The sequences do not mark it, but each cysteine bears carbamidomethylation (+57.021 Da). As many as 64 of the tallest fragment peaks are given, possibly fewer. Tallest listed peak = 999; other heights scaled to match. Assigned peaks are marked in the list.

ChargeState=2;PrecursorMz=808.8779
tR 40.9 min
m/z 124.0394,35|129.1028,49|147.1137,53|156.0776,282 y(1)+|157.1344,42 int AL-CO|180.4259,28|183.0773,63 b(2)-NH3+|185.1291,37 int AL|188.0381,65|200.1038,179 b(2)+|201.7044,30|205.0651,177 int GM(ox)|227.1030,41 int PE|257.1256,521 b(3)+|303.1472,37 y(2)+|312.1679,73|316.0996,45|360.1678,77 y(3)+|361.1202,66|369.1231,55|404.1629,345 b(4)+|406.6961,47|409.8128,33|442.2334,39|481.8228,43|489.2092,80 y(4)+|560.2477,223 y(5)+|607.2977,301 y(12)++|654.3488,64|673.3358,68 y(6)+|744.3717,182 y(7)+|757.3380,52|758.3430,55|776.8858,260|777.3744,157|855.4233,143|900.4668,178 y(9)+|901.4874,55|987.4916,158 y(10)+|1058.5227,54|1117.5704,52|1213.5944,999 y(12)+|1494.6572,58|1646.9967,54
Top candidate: AQGM(ox)PESGVALAEGFH (99%)
Modified residues: oxidation on M4 | Elemental formula: C69H105N19O24S | Theoretical neutral mass: 1615.7301 Da | Precursor mass error: +6.9 ppm | Explained intensity: 71% | Species: Homo sapiens

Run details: Sample source (organism): Homo sapiens. Precursors were fragmented using HCD.